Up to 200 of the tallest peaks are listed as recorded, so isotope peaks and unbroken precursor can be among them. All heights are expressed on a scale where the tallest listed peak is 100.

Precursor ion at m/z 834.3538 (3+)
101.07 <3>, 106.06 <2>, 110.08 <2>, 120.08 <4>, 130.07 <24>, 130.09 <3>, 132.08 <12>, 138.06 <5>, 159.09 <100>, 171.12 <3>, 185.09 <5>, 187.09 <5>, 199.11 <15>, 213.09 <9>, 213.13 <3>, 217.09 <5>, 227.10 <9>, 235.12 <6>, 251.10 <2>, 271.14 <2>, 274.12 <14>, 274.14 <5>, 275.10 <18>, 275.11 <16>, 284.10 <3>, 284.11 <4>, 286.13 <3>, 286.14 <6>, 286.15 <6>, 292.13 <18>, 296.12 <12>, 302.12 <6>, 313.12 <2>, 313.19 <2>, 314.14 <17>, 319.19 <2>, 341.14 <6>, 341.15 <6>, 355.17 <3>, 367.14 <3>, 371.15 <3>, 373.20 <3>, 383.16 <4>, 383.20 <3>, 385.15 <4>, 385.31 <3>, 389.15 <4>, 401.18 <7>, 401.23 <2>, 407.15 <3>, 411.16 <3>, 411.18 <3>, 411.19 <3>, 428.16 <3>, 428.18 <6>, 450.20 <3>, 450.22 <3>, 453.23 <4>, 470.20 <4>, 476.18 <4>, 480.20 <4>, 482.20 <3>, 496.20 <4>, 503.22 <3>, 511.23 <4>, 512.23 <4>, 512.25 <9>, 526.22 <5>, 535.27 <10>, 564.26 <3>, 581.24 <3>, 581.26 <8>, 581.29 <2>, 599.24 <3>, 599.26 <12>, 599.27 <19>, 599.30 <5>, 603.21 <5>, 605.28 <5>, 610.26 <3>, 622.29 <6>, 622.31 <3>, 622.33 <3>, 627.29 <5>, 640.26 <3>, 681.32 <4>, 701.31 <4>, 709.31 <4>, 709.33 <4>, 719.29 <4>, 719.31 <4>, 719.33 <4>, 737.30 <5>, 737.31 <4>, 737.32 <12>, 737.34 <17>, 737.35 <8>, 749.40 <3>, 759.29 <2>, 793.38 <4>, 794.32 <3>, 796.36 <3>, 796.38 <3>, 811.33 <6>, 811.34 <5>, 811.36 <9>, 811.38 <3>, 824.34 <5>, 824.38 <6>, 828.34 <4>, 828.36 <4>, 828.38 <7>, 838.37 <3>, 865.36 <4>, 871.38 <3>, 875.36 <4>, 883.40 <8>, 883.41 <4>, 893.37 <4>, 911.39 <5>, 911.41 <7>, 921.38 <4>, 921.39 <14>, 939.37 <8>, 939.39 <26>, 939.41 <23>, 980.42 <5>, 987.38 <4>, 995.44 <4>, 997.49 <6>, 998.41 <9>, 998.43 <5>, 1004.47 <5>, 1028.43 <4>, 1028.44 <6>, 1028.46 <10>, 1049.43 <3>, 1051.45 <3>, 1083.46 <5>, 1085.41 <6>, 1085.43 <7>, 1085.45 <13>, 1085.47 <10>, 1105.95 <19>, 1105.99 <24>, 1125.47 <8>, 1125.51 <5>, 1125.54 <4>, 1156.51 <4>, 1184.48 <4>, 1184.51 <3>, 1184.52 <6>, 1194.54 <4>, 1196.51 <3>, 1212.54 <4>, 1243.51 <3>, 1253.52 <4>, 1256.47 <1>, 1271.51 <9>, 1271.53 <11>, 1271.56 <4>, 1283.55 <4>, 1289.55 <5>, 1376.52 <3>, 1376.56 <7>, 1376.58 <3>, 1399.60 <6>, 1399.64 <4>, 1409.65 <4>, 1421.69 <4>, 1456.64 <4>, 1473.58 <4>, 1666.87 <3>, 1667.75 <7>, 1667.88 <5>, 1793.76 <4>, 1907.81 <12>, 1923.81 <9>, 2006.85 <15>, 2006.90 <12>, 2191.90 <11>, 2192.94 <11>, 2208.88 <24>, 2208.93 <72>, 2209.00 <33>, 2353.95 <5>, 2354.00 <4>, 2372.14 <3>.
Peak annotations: W immonium = 159.09 | b9 = 939.41 | b6 = 599.27 | y2 = 292.13 | b2 = 199.11 | b9-H2O = 921.39 | y2-H2O = 274.12 | y12-H2O = 1271.53 | b21-H2O = 2191.90 | b21-NH3 = 2192.94 | internal PHSNV = 535.27 | b6-H2O = 581.26 | b10 = 1125.47 | y13 = 1376.56 | a9 = 911.41 | b3 = 286.14 | y9 = 1028.44 | internal SPDQ = 428.18 | b8 = 811.34 | y12 = 1289.55 | b19-H2O^2 = 995.44 | b5 = 512.23 | precursor-H2O^3 = 828.34 | y3-H2O = 389.15 | y4-H2O = 476.18 | a2 = 171.12 | y11-H2O = 1184.51 | b4 = 383.20 | y7 = 794.32 | y3 = 407.15
Best match: TPSPESPDQWSSSSPHSNVSDWS (fairly confident, 90%)
Modified residues: none
Elemental formula: C106H149N29O42
Calculated monoisotopic mass: 2500.0415 Da
Precursor mass error: -0.8 ppm
Bonds covered: 13 of 22
Protein match: Neurogenic locus notch homolog protein 1 (NOTCH1, P46531)
Position in protein: 2511-2533
Observed mass: 2500.040 Da
Order not shown by the fragments: T1-P2, P7-D8, P15-H16, S17-S20, W22-S23

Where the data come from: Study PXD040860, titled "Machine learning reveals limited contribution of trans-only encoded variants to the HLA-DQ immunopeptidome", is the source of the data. The material is from Homo sapiens. Sample conditions: run type: fraction series; strain: IHW09090; material: HLA-homozygous B lymphoblastoid cells; medium: RPMI with 15% fetal bovine serum and sodium pyruvate; extract: HLA-DQ-bound peptides (SPVL3 antibody affinity eluate); fraction: RP-HPLC fraction 20. These peptides were analyzed without prior protease digestion. Acquisition was done on TripleTOF 5600.